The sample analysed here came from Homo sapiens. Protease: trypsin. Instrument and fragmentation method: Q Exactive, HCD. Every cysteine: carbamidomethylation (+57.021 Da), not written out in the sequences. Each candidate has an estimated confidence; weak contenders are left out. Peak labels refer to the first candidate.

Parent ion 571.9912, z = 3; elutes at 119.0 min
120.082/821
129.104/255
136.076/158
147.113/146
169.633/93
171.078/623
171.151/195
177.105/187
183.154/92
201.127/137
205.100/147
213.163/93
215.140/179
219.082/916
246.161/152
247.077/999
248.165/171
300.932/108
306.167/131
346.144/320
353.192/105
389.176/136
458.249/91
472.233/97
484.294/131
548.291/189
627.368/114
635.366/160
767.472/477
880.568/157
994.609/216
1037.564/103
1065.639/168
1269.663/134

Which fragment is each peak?
- imm. F, 120.082
- y1-H2O, 129.104
- y1, 147.113
- int. GF, 205.100
- a2, 219.082
- b2, 247.077
- y2, 248.165
- b3, 346.144
- y4, 484.294
- y12++, 635.366
- y7, 767.472
- y8, 880.568
- y9, 994.609
- y10, 1065.639

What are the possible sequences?
DMVVGFANLGILHVTK
How sure: 0.99

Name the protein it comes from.
Nuclear factor NF-kappa-B p105 subunit (NFKB1, P19838), residues 131 to 146.

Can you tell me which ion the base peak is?
The peak at m/z 247.077 is assigned to b2, which represents the first 2 residues (DM), charge 1+.

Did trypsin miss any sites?
None.

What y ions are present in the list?
y1, y2, y4, y7, y8, y9, y10 and y12.